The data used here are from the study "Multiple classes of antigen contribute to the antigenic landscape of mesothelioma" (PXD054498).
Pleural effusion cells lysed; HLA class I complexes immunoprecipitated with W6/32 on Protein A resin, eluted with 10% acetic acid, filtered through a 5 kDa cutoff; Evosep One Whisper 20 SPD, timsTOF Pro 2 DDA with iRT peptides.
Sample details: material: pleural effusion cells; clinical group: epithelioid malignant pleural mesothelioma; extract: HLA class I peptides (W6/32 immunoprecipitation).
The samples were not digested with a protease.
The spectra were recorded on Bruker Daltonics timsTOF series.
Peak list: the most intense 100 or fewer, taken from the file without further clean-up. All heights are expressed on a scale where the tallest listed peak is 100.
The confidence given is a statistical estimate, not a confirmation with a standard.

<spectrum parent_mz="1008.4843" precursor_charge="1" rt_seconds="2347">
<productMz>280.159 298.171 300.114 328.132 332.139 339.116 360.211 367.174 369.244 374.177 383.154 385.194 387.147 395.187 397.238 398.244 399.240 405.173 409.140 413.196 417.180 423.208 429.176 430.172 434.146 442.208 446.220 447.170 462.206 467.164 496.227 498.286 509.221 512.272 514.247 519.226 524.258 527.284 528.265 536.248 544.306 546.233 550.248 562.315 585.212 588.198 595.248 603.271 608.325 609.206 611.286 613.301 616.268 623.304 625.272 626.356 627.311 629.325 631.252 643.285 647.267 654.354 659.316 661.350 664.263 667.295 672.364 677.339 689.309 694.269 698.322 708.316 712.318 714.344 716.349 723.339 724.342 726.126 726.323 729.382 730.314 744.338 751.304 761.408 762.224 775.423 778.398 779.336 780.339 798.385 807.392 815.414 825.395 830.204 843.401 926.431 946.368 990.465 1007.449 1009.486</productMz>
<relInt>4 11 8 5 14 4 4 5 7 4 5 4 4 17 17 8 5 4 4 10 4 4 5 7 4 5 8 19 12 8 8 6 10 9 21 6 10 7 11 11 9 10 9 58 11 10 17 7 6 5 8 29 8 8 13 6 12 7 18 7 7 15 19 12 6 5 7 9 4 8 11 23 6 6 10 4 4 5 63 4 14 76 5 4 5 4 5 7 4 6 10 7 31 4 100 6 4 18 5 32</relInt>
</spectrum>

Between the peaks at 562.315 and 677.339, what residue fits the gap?
Gap of 115.024 observed, consistent with residue mass 115.027 for aspartate (D).

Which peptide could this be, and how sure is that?
#1 TETDPSLVF	almost certain

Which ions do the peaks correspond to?
m/z 843.401: b8
m/z 744.338: b7
m/z 726.323: b7-H2O
m/z 562.315: y5
m/z 825.395: b8-H2O
m/z 447.170: b4
m/z 631.252: b6
m/z 990.465: precursor-H2O
m/z 397.238: PSLV internal
m/z 332.139: b3
m/z 298.171: PSL internal
m/z 716.349: a7
m/z 413.196: DPSL internal
m/z 544.306: y5-H2O
m/z 677.339: y6
m/z 398.244: PSLV internal isotope
m/z 300.114: DPS internal
m/z 815.414: a8
m/z 778.398: y7
m/z 280.159: PSL-H2O internal

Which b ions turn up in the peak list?
b3, b4, b6, b7 and b8.